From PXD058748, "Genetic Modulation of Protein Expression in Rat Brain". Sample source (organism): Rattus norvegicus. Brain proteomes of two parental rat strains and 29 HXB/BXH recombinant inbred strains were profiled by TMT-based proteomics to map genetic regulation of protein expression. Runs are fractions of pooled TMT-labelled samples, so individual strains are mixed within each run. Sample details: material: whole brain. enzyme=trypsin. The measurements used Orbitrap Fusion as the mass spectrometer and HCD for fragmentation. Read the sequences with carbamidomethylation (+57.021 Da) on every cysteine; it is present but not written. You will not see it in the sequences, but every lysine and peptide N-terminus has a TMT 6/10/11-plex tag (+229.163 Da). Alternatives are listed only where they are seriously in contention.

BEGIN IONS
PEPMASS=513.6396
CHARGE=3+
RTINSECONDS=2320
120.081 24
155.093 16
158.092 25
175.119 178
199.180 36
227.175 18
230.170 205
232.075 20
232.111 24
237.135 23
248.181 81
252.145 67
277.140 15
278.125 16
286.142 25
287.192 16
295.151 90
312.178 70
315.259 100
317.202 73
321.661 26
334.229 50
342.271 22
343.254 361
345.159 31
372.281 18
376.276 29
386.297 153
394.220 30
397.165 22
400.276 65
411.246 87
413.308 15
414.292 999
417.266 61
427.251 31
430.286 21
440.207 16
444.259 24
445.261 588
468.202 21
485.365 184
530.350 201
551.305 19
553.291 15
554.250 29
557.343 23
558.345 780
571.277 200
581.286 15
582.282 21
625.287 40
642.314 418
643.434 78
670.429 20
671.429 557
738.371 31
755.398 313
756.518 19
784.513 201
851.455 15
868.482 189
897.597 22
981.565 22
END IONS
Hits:
1. SQLLLLACVHR - confident, 99%
Chemical formula: C65[13C]4H120N19[15N]O17S
Calculated monoisotopic mass: 1537.8966 Da
Precursor mass error: +0.3 ppm
Intensity explained: 66%
Backbone bonds with an ion: 10 of 10
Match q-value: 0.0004
Precursor neutral mass: 1537.897 Da
Residues whose order the peaks leave open: none
Assignments:
- 158.092: y_1-NH3
- 175.119: y_1
- 199.180: int(LL-CO)
- 227.175: int(LL)
- 230.170: intact tag
- 232.075: int(AC)
- 237.135: int(VH)
- 286.142: y_4^2
- 295.151: y_2-NH3
- 312.178: y_2
- 317.202: b_1
- 321.661: y_5^2
- 345.159: int(LAC)
- 394.220: y_3-NH3
- 397.165: int(CVH)
- 411.246: y_3
- 417.266: a_2
- 427.251: b_2-H2O
- 445.261: b_2
- 468.202: int(ACVH)
- 530.350: a_3
- 554.250: y_4-NH3
- 558.345: b_3
- 571.277: y_4
- 625.287: y_5-NH3
- 642.314: y_5
- 643.434: a_4
- 671.429: b_4
- 738.371: y_6-NH3
- 755.398: y_6
- 756.518: a_5
- 784.513: b_5
- 851.455: y_7-NH3
- 868.482: y_7
- 897.597: b_6
- 981.565: y_8